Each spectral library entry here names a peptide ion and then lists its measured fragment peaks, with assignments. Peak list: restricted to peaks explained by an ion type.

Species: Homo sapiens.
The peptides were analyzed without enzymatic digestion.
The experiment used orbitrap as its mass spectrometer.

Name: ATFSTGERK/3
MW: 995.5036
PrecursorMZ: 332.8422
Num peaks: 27
74.06 18 y1^2+
84.05 7 Imm-E-H2O
84.08 9 Imm-K-NH3
102.06 2 Imm-E
120.08 66 Imm-F
129.10 9 y1-H2O
145.10 27 a2
173.09 12 b2
189.09 3 int. ST
207.11 14 int. FS-CO
221.13 40 int. TF-CO
231.11 8 int. TF-H2O
235.11 6 int. FS
249.12 6 int. TF
295.67 8 y5^2+
303.21 6 y2
330.18 4 y6-H2O^2+
403.71 2 y7-H2O^2+
432.26 2 y3
489.28 25 y4
572.32 13 y5-H2O
590.33 35 y5
659.34 3 y6-H2O
660.33 2 y6-NH3
677.36 100 y6
824.43 18 y7
925.47 2 y8
Estimated confidence: 99%

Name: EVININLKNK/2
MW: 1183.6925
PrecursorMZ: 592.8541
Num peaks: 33
84.04 5 Imm-E-H2O
84.08 10 Imm-K-NH3
86.10 78 Imm-L/I
102.06 7 a1
129.10 24 y1-H2O
130.09 5 y1-NH3
147.11 7 y1
200.14 10 int. IN-CO
201.12 97 a2
211.11 18 b2-H2O
228.13 37 int. IN
229.12 59 b2
242.19 4 int. LK
243.14 6 y2-H2O
261.16 24 y2
324.19 8 b3-H2O
341.22 5 int. INI
356.23 4 int. NLK
389.25 16 y3
438.24 8 b4-H2O
455.26 11 int. ININ
456.25 7 b4
470.28 5 int. NLKN
502.33 10 y4
551.32 6 b5-H2O
599.35 8 y5-NH3
616.38 43 y5
712.43 4 y6-NH3
729.46 34 y6
826.48 21 y7-NH3
843.51 100 y7
939.57 11 y8-NH3
956.60 100 y8
Estimated confidence: 99%

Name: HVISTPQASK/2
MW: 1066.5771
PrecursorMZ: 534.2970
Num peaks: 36
74.06 3 Imm-T
84.05 3 Imm-Q-NH3
84.08 7 Imm-K-NH3
86.10 6 Imm-L/I
101.07 3 Imm-Q
110.07 60 Imm-H
129.10 12 y1-H2O
130.09 7 y1-NH3
147.11 8 y1
159.08 2 int. AS
161.09 2 int. ST-CO
189.09 3 int. ST
209.14 86 a2
216.14 3 y2-H2O
226.12 10 int. PQ
234.15 12 y2
237.14 72 b2
297.16 4 int. PQA
305.18 8 y3
332.21 17 b3-H2O
350.22 11 b3
384.19 2 int. PQAS
437.25 2 b4
512.29 2 y5-H2O
520.29 8 b5-H2O
530.29 42 y5
538.30 8 b5
613.33 2 y6-H2O
631.34 8 y6
718.37 27 y7
763.42 2 b7
813.45 6 y8-H2O
831.46 100 y8
834.45 3 b8
930.53 29 y9
1067.59 84 p
Estimated confidence: 99%

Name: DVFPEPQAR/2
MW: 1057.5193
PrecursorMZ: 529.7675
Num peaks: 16
84.05 1 Imm-E-H2O
102.06 1 Imm-E
120.08 40 Imm-F
175.12 5 y1
187.11 32 a2
199.11 6 int. PE-CO
215.10 24 b2
217.13 3 int. FP-CO
226.12 1 int. PQ
227.10 8 int. PE
245.13 2 int. FP
374.17 1 int. FPE
454.24 2 y4-NH3
471.27 42 y4
600.31 8 y5
697.36 100 y6
Estimated confidence: 99%